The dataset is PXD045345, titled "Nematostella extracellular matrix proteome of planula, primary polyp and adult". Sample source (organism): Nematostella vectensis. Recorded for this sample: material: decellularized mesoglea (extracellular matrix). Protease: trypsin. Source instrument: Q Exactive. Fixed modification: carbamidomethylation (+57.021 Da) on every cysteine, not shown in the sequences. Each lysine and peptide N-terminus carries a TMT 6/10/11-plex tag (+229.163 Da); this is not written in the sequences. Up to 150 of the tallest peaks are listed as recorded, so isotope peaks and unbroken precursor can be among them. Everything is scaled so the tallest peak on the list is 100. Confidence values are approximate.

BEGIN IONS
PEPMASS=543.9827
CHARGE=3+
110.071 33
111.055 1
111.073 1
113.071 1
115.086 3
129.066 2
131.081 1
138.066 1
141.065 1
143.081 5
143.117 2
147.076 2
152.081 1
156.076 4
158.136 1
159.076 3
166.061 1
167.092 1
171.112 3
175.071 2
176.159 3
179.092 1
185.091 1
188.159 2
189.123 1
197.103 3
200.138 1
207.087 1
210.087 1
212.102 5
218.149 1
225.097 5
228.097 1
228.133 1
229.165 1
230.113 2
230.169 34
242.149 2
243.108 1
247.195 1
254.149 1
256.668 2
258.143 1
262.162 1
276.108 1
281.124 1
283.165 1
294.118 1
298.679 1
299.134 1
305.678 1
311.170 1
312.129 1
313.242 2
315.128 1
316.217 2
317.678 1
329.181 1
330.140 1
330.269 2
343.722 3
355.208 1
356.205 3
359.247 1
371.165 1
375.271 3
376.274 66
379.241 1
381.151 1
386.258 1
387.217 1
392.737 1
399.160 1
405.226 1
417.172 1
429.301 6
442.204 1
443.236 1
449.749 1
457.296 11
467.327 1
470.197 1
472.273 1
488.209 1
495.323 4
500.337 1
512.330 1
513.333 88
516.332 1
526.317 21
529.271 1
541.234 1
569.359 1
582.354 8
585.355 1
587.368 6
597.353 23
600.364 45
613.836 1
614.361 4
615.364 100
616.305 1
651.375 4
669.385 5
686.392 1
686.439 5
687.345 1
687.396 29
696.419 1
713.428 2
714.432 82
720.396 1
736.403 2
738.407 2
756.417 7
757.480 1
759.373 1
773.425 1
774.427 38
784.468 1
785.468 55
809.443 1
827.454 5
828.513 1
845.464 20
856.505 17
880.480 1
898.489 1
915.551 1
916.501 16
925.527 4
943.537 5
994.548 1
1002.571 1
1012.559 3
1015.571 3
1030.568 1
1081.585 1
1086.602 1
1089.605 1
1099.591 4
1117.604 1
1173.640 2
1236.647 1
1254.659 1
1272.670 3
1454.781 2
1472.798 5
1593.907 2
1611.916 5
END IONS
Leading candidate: NISAVAASSSHK 0.99
Elemental formula: C64[13C]8H122N18[15N]2O22; Monoisotopic mass: 1628.9252 Da; Mass error: +0.7 ppm; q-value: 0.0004; Protein's organism: Nematostella vectensis; Measured neutral mass: 1628.926 Da
Marked peaks: 615.364 = b4; 513.333 = y2; 714.432 = b5; 376.274 = y1; 785.468 = b6; 600.364 = y3; 774.427 = y5; 230.169 = intact tag; 110.071 = imm(H); 687.396 = y4; 597.353 = b4-18; 526.317 = b3-18; 845.464 = y6; 856.505 = b7; 916.501 = y7; 457.296 = b2; 582.354 = y3-18; 756.417 = y5-18; 587.368 = a4; 429.301 = a2; 225.097 = int(SH); 827.454 = y6-18; 212.102 = int(AAS-18); 943.537 = b8; 669.385 = y4-18; 686.439 = a5; 143.081 = int(AA); 925.527 = b8-18; 495.323 = y2-18; 1099.591 = b10-18; 171.112 = int(AV); 115.086 = int(AA-28); 159.076 = int(SA); 197.103 = int(SH-28); 1012.559 = b9-18; 1015.571 = y8; 230.113 = int(AAS); 143.117 = int(AV-28); 1173.640 = y10; 147.076 = int(SS-28); 175.071 = int(SS); 316.217 = a1; 242.149 = int(AVA); 131.081 = int(SA-28); 1117.604 = b10; 1030.568 = b9; 898.489 = y7-18; 1086.602 = y9; 359.247 = y1-17; 828.513 = a7; 294.118 = int(SSH-18); 207.087 = int(SH-18); 329.181 = int(SAVA); 111.073 = imm(H) 13C; 258.143 = int(SAV); 449.749 = y7-18^2+; 1089.605 = a10; 516.332 = a3; 1236.647 = b11-18; 399.160 = int(SSSH); 141.065 = int(SA-18); 1254.659 = b11; 312.129 = int(SSH); 1002.571 = a9; 696.419 = b5-18